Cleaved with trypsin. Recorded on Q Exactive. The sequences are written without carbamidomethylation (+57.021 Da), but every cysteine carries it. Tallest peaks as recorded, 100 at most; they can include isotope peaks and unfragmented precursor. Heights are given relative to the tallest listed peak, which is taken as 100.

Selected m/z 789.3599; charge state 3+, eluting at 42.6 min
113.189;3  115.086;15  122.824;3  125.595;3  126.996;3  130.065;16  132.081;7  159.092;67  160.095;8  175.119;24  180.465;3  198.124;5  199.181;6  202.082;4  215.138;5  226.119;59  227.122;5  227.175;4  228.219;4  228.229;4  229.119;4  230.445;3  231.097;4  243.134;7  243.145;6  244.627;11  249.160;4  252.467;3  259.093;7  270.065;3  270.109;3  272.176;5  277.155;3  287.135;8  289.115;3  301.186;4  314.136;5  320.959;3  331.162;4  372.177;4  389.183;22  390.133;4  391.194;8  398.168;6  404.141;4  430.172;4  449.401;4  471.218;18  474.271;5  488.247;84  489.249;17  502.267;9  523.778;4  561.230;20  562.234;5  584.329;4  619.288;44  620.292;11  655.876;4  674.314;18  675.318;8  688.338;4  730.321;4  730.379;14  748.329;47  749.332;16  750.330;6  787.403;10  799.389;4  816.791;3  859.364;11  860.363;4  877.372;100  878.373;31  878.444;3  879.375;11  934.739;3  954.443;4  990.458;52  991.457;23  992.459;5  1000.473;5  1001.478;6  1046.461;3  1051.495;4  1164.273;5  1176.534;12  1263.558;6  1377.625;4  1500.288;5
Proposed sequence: GDPQYLLDSNSWIEEMPSER
How sure: secure
Elemental formula: C102H152N26O37S
Intensity explained: 84%
Bond coverage: 14 of 19
Peaks accounted for: 159.092 imm(W), 160.095 imm(W) isotope, 175.119 y1+, 198.124 int. PQ-CO, 199.181 int. LL-CO, 202.082 int. SN, 215.138 int. IE-CO, 226.119 int. PQ, 227.122 int. PQ isotope, 227.175 int. LL, 229.119 int. LD, 231.097 int. EE-CO, 243.134 int. IE, 244.627 y4++, 249.160 int. YL-CO, 259.093 int. EE, 270.109 b3+, 277.155 int. YL, 287.135 y2-NH3+, 289.115 int. SNS, 314.136 int. PSE, 372.177 int. IEE, 389.183 int. PQY, 390.133 int. EEM, 391.194 y3+, 398.168 b4+, 404.141 int. DSNS, 471.218 y4-NH3+, 488.247 y4+, 489.249 y4+ isotope, 502.267 int. PQYL, 561.230 b5+, 562.234 b5+ isotope, 619.288 y5+, 620.292 y5+ isotope, 674.314 b6+, 675.318 b6+ isotope, 730.321 y6-H2O+, 730.379 int. PQYLLD, 748.329 y6+, 749.332 y6+ isotope, 750.330 y6+ 2nd isotope, 787.403 b7+, 859.364 y7-H2O+, 860.363 y7-H2O+ isotope, 877.372 y7+, 878.373 y7+ isotope, 879.375 y7+ 2nd isotope, 990.458 y8+, 991.457 y8+ isotope, 992.459 y8+ 2nd isotope, 1176.534 y9+, 1263.558 y10+